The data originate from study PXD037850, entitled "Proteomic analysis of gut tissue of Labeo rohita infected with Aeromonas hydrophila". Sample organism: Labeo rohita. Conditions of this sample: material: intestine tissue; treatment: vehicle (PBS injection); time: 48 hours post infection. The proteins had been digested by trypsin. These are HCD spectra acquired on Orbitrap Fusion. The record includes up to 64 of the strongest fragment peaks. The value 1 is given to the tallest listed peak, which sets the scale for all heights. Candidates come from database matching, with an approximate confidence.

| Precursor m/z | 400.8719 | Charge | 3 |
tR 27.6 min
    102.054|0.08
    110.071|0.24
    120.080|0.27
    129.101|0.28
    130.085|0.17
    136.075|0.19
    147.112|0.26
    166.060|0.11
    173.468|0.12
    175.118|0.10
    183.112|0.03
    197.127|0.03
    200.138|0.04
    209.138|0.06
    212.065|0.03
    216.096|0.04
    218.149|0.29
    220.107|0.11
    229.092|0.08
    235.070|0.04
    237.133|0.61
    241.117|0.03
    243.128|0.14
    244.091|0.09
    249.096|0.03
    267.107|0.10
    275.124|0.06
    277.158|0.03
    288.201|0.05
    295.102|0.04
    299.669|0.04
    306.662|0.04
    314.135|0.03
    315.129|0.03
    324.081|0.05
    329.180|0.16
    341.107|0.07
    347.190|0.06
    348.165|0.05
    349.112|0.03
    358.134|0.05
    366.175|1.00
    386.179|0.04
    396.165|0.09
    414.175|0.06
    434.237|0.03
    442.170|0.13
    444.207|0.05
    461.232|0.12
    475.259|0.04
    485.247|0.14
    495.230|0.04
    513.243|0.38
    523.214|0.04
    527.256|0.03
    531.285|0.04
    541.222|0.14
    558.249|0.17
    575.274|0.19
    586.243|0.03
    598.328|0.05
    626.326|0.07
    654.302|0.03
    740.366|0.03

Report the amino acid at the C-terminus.
K = lysine.

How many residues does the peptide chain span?
Its length is 10 residues.

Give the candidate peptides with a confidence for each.
VHEFLNNEAK
P(correct): 0.99

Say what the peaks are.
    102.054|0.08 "imm E"
    110.071|0.24 "imm H"
    120.080|0.27 "imm F"
    129.101|0.28 "y1-H2O"
    130.085|0.17 "y1-NH3"
    136.075|0.19 "n/a"
    147.112|0.26 "y1"
    166.060|0.11 "n/a"
    173.468|0.12 "n/a"
    175.118|0.10 "n/a"
    183.112|0.03 "n/a"
    197.127|0.03 "n/a"
    200.138|0.04 "y2-H2O"
    209.138|0.06 "a2"
    212.065|0.03 "n/a"
    216.096|0.04 "NE-CO internal"
    218.149|0.29 "y2"
    220.107|0.11 "n/a"
    229.092|0.08 "NN internal"
    235.070|0.04 "n/a"
    237.133|0.61 "b2"
    241.117|0.03 "n/a"
    243.128|0.14 "n/a"
    244.091|0.09 "NE internal"
    249.096|0.03 "HE-H2O internal"
    267.107|0.10 "HE internal"
    275.124|0.06 "n/a"
    277.158|0.03 "n/a"
    288.201|0.05 "n/a"
    295.102|0.04 "n/a"
    299.669|0.04 "n/a"
    306.662|0.04 "n/a"
    314.135|0.03 "n/a"
    315.129|0.03 "NEA internal"
    324.081|0.05 "n/a"
    329.180|0.16 "y3-H2O"
    341.107|0.07 "n/a"
    347.190|0.06 "y3"
    348.165|0.05 "b3-H2O"
    349.112|0.03 "n/a"
    358.134|0.05 "NNE internal"
    366.175|1.00 "b3"
    386.179|0.04 "n/a"
    396.165|0.09 "HEF-H2O internal"
    414.175|0.06 "HEF internal"
    434.237|0.03 "n/a"
    442.170|0.13 "n/a"
    444.207|0.05 "y4-NH3"
    461.232|0.12 "y4"
    475.259|0.04 "n/a"
    485.247|0.14 "a4"
    495.230|0.04 "b4-H2O"
    513.243|0.38 "b4"
    523.214|0.04 "n/a"
    527.256|0.03 "HEFL internal"
    531.285|0.04 "n/a"
    541.222|0.14 "n/a"
    558.249|0.17 "y5-NH3"
    575.274|0.19 "y5"
    586.243|0.03 "n/a"
    598.328|0.05 "a5"
    626.326|0.07 "b5"
    654.302|0.03 "n/a"
    740.366|0.03 "b6"